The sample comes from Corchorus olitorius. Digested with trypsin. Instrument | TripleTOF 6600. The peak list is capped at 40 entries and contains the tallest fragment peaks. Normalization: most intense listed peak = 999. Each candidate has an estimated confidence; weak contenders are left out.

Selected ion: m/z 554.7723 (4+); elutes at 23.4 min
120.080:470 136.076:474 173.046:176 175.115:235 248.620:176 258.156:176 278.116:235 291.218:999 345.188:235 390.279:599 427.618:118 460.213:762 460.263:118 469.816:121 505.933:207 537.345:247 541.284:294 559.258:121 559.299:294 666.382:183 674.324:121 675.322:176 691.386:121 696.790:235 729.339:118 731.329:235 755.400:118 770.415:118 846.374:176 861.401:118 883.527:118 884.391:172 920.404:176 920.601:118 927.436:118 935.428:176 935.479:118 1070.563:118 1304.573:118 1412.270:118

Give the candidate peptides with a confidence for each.
* (+144.10)-EADVDGDGQINYEEFVK(+144.10) [0.99]

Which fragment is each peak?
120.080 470 Imm-F
136.076 474 Imm-Y
173.046 176 n/a
175.115 235 n/a
248.620 176 n/a
258.156 176 n/a
278.116 235 int(NY)
291.218 999 y1
345.188 235 b2
390.279 599 y2
427.618 118 n/a
460.213 762 b3
460.263 118 n/a
469.816 121 n/a
505.933 207 n/a
537.345 247 y3
541.284 294 b4-H2O
559.258 121 n/a
559.299 294 b4
666.382 183 y4
674.324 121 b5
675.322 176 n/a
691.386 121 n/a
696.790 235 n/a
729.339 118 n/a
731.329 235 b6
755.400 118 n/a
770.415 118 n/a
846.374 176 b7
861.401 118 n/a
883.527 118 n/a
884.391 172 n/a
920.404 176 n/a
920.601 118 n/a
927.436 118 y15-H2O^2
935.428 176 n/a
935.479 118 n/a
1070.563 118 n/a
1304.573 118 n/a
1412.270 118 n/a

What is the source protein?
Calcium-binding EF-hand (COLO4_22769, A0A1R3IK06), residues 128 to 144.